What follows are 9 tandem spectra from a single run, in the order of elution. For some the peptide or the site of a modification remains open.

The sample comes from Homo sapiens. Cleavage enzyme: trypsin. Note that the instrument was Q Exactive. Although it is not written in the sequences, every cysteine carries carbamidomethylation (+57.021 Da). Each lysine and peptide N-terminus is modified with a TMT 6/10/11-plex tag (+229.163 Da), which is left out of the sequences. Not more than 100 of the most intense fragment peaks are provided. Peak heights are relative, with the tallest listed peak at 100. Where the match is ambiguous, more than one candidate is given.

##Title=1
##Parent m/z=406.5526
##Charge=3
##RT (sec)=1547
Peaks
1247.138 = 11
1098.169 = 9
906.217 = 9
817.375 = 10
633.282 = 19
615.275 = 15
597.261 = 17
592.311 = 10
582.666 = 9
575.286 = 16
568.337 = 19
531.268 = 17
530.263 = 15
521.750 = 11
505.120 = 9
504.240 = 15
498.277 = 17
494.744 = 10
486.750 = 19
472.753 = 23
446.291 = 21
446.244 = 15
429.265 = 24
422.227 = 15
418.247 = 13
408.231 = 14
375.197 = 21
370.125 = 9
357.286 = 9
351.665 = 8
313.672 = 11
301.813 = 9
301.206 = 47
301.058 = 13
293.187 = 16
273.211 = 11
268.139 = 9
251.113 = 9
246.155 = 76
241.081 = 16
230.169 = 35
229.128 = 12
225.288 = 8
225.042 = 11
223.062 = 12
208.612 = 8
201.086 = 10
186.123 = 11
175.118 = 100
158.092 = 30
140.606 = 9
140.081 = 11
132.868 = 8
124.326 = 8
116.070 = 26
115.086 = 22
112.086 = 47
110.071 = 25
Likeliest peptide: AQREEEAR
Assignment confidence: confident, 98%
Modifications: only the fixed ones
Labelled peaks: 112.086 = immonium R-NH3, 158.092 = y1-NH3, 175.118 = y1, 201.086 = int(EA), 229.128 = y2-NH3, 230.169 = whole tag, 246.155 = y2, 273.211 = a1, 293.187 = b3 2+, 301.206 = b1, 375.197 = y3, 422.227 = b5 2+, 429.265 = b2, 486.750 = b6 2+, 504.240 = y4, 568.337 = b3-NH3, 615.275 = y5-H2O, 633.282 = y5

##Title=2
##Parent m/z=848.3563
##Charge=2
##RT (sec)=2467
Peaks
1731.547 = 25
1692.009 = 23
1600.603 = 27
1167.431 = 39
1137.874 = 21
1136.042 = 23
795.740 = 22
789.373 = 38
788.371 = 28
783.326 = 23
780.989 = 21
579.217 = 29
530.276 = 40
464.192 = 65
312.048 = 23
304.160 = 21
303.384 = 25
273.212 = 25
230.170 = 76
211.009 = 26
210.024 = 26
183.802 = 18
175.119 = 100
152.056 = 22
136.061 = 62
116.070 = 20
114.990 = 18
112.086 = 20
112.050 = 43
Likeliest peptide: AGGDSGNVDDDCER
Assignment confidence: fairly confident, 90%
Modifications: only the fixed ones | Protein: Ubiquitin carboxyl-terminal hydrolase 47 (USP47, Q96K76)
Labelled peaks: 112.086 = immonium R-NH3, 175.119 = y1, 230.170 = whole tag, 273.212 = a1, 304.160 = y2, 464.192 = y3, 530.276 = b4, 579.217 = y4, 788.371 = b7

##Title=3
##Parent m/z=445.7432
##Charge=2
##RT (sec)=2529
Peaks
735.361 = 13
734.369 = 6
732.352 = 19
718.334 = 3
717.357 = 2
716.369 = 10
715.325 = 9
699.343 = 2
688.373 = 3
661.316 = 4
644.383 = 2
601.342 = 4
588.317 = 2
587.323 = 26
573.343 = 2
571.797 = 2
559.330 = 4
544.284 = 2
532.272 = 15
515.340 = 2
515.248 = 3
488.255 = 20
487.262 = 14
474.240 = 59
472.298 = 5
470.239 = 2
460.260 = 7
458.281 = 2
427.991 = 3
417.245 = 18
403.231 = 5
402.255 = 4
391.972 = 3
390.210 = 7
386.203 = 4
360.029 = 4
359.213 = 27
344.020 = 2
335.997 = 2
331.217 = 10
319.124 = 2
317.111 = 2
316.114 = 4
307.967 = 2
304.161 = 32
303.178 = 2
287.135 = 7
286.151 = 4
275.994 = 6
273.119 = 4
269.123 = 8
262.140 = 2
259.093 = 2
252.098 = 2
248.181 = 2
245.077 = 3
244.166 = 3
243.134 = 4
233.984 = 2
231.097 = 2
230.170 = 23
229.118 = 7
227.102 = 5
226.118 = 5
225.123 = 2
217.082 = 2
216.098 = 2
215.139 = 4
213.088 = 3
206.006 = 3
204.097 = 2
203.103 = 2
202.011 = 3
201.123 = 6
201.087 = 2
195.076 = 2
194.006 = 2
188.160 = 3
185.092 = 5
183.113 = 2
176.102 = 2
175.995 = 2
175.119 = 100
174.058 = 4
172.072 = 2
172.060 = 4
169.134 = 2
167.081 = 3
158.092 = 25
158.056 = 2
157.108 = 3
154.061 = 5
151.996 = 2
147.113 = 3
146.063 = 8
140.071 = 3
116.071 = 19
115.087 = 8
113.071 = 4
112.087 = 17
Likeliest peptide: no confident match

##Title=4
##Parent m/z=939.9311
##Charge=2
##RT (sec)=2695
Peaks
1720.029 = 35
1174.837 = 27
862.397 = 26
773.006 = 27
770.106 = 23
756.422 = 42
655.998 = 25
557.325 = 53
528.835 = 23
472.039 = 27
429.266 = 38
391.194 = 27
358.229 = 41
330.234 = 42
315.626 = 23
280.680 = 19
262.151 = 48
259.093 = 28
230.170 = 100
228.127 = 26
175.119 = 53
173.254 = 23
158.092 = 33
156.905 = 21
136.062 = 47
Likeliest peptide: QAQAQESEEEEESR
Assignment confidence: fairly confident, 95%
Modifications: only the fixed ones | Protein: DnaJ homolog subfamily C member 17 (DNAJC17, Q9NVM6)
Labelled peaks: 158.092 = y1-NH3, 175.119 = y1, 230.170 = whole tag, 259.093 = int(EE), 262.151 = y2, 330.234 = a1, 358.229 = b1, 391.194 = y3, 429.266 = b2, 557.325 = b3, 756.422 = b5

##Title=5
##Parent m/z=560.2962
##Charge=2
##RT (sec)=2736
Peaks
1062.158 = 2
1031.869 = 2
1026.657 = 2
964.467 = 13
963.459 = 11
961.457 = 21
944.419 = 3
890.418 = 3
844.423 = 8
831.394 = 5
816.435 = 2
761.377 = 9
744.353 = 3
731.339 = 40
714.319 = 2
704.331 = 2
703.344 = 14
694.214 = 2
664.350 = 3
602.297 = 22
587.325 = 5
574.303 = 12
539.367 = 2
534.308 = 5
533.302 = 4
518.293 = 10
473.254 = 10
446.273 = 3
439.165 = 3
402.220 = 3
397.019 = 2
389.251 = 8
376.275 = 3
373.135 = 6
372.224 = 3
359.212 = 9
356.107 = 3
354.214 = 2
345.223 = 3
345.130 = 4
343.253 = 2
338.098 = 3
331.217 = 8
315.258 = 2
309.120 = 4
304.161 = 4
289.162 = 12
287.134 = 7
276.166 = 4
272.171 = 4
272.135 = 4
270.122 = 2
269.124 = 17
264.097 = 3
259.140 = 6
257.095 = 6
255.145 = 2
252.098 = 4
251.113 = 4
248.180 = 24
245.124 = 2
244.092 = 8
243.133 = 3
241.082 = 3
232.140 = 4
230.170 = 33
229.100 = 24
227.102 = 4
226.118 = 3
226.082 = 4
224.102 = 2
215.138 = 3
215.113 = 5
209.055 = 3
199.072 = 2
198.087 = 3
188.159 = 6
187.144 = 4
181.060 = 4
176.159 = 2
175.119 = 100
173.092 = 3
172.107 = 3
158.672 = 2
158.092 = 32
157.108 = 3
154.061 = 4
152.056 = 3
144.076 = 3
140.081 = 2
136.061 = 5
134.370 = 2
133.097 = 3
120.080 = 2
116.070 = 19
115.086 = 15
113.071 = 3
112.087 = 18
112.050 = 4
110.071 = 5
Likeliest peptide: ENEELTR
Assignment confidence: fairly confident, 85%
Modifications: only the fixed ones | Protein: Transforming acidic coiled-coil-containing protein 3 (TACC3, Q9Y6A5)
Labelled peaks: 112.087 = immonium R-NH3, 157.108 = y1-H2O, 158.092 = y1-NH3, 175.119 = y1, 230.170 = whole tag, 259.140 = y2-NH3, 276.166 = y2, 331.217 = a1, 359.212 = b1, 372.224 = y3-NH3, 373.135 = int(NEE), 389.251 = y3, 473.254 = b2, 518.293 = y4, 574.303 = a3, 602.297 = b3, 703.344 = a4, 714.319 = b4-NH3, 731.339 = b4, 744.353 = y6-NH3, 761.377 = y6, 844.423 = b5

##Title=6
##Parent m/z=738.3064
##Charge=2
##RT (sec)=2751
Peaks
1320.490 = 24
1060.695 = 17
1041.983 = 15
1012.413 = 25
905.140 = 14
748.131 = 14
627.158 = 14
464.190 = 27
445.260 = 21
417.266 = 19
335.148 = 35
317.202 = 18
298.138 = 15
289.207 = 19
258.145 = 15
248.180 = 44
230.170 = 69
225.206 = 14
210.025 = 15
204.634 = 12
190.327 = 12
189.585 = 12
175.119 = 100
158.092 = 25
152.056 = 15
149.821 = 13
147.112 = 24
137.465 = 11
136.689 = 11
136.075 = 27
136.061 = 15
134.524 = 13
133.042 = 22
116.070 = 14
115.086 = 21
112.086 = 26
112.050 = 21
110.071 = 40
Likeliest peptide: SQYECDECR
Assignment confidence: leaning, 65%
Labelled peaks: 112.086 = immonium R-NH3, 133.042 = immonium C(cam), 136.075 = immonium Y, 158.092 = y1-NH3, 175.119 = y1, 230.170 = whole tag, 289.207 = a1, 317.202 = b1, 335.148 = y2, 417.266 = a2, 445.260 = b2, 464.190 = y3, 1012.413 = b6

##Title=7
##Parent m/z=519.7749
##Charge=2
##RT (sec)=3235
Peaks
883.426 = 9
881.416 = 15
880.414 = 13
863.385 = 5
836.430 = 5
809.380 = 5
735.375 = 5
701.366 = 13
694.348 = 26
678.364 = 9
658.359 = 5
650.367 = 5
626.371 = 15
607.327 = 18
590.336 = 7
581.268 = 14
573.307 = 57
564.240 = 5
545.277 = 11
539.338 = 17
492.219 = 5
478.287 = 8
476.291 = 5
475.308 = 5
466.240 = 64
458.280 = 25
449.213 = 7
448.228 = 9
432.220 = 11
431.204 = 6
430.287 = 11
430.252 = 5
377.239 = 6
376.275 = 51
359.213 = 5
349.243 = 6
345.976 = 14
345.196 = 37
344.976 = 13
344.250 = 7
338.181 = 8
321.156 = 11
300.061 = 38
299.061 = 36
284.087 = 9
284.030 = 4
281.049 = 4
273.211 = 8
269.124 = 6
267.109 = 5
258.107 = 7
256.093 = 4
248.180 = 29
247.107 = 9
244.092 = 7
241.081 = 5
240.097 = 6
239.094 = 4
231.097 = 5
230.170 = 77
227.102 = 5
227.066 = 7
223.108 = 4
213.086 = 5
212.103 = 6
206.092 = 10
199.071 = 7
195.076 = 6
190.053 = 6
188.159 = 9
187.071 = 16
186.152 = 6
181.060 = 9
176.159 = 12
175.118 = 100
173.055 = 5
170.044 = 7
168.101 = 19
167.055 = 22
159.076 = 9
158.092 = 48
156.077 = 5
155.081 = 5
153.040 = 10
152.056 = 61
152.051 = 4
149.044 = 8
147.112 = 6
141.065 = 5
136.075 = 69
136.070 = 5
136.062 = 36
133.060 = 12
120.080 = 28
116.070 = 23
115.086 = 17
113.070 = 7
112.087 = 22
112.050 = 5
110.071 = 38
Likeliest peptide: FTEAGER
Assignment confidence: tentative, 60%
Labelled peaks: 112.087 = immonium R-NH3, 120.080 = immonium F, 158.092 = y1-NH3, 175.118 = y1, 230.170 = whole tag, 349.243 = a1, 377.239 = b1, 432.220 = y4, 478.287 = b2, 607.327 = b3, 650.367 = a4, 678.364 = b4, 735.375 = b5

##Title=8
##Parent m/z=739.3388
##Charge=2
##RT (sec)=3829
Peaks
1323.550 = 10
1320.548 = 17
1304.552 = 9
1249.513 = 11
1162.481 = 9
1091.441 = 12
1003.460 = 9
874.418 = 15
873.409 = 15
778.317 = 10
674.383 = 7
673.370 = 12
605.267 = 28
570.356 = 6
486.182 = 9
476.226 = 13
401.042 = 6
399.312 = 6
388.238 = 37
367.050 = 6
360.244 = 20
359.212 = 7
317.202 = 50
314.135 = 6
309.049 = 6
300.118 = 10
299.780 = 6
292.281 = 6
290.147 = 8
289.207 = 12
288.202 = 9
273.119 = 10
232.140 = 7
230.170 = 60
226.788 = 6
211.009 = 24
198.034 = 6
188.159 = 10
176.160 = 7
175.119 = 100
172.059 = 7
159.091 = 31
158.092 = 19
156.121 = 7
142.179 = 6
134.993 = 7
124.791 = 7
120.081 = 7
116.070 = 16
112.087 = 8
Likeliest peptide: SAPSEGDEWDR
Assignment confidence: leaning, 70%
Labelled peaks: 112.087 = immonium R-NH3, 158.092 = y1-NH3, 159.091 = immonium W, 175.119 = y1, 230.170 = whole tag, 273.119 = y2-NH3, 289.207 = a1, 290.147 = y2, 314.135 = int(PSE), 317.202 = b1, 360.244 = a2, 388.238 = b2, 476.226 = y3, 486.182 = int(PSEGD), 605.267 = y4, 873.409 = b7, 874.418 = b7 13C

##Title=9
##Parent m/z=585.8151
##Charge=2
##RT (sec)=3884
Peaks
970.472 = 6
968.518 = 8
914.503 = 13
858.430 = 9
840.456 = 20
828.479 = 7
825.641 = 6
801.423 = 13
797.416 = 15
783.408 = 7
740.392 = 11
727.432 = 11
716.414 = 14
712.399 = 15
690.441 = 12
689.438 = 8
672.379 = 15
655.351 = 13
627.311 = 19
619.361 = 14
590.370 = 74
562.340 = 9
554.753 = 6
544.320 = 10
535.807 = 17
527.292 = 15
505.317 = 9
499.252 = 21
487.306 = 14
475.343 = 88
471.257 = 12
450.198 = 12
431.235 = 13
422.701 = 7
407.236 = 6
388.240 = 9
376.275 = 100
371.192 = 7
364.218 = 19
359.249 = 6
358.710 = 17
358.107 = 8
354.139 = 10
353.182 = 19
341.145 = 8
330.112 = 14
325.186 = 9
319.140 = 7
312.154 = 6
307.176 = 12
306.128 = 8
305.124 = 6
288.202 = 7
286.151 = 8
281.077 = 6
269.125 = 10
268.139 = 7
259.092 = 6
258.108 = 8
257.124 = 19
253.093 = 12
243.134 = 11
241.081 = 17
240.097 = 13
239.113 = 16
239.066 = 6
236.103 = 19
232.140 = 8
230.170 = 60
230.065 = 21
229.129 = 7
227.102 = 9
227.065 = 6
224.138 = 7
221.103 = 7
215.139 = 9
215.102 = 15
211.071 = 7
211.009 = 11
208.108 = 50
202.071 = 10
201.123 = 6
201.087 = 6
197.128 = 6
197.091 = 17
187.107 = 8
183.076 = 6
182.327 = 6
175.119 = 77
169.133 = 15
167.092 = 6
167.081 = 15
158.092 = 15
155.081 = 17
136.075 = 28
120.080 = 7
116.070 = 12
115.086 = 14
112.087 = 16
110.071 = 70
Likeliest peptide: not identified